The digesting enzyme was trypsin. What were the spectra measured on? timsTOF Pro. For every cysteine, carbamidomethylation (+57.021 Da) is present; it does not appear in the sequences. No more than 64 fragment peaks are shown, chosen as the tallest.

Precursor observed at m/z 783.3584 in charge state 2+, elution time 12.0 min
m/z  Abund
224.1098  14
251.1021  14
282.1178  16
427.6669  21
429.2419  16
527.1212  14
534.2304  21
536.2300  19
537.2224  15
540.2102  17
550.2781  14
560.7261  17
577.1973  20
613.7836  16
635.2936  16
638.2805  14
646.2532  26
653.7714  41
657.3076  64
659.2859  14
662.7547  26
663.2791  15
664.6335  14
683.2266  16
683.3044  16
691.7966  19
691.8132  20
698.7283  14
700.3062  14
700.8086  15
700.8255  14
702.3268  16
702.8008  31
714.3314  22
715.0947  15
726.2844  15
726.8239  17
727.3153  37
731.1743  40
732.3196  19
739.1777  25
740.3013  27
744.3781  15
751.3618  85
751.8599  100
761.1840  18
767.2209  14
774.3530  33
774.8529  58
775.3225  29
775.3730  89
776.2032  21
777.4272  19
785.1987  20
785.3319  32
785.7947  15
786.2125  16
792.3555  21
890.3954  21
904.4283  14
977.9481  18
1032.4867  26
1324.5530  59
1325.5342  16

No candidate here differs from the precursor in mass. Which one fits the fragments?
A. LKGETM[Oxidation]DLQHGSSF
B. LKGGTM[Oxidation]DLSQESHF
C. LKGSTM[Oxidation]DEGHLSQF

The answer is A. Matched b and y ions: 10 for A, 3 for B and 3 for C.

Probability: 99%
Peak assignments:
282.1178,internal-HGS
534.2304,y5
613.7836,b11^2
653.7714,y12-18^2
657.3076,b12^2
691.8132,b13-18^2
700.8255,b13^2
726.8239,y13^2
751.3618,parent-64^2
751.8599,parent-64^2+i
774.3530,parent-18^2
774.8529,parent-17^2
775.3730,y7
890.3954,y8
904.4283,b8
1032.4867,b9
1324.5530,y12